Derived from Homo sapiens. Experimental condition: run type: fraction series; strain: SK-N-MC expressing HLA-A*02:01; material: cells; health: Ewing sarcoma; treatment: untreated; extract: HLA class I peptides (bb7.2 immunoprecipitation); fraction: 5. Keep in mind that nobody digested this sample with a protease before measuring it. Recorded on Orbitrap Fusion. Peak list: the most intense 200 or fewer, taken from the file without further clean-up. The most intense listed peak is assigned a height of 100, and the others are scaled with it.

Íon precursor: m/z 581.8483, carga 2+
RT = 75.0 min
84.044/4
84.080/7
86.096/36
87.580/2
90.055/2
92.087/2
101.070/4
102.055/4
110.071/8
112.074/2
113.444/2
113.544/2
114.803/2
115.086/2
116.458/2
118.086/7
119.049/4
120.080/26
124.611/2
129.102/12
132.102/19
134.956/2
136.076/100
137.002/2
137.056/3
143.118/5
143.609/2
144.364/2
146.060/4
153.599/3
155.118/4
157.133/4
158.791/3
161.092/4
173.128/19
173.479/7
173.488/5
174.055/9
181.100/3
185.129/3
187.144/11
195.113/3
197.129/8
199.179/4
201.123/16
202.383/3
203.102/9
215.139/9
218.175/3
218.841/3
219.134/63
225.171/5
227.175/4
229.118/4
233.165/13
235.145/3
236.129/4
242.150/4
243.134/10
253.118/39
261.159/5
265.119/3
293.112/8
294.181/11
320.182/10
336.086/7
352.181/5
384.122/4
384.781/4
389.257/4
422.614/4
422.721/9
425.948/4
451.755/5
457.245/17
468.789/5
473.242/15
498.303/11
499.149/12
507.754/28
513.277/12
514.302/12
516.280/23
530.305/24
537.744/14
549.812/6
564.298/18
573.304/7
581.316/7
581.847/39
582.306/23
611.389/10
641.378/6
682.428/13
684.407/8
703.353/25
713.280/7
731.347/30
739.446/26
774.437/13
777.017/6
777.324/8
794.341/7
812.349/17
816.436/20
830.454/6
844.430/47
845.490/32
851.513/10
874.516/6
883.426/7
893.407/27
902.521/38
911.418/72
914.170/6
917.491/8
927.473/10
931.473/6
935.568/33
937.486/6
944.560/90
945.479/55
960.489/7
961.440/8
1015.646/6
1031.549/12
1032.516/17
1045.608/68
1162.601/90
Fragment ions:
m/z 118.086: y1 +V
m/z 219.134: y2 +T
m/z 774.437: y7
m/z 261.159: b2 +FI
m/z 389.257: b3 +K
m/z 682.428: b6 +PPV
m/z 845.490: b7 +Y
m/z 944.560: b8 +V
m/z 1045.608: b9 +T
m/z 201.123: y2-18
m/z 514.302: b9-18(2+)
m/z 233.165: a2
m/z 581.847: precursor(2+)
m/z 294.181: int PPV
m/z 457.245: int PPVY
m/z 84.080: imm K-17
m/z 86.096: imm L/I
m/z 120.080: imm F
m/z 136.076: imm Y
Proposed peptide: FIKPPVYVTV [very high]
Modified residues: none
Chemical formula: C59H91N11O13
Theoretical neutral mass: 1161.6798 Da
Mass error: +1.9 ppm
Another precursor seems to contribute: RLVEIQYEL, 2+, precursor 581.83. Ions: y1 132.102, b4 498.303, b5 611.389, b6 739.446, b8 1031.549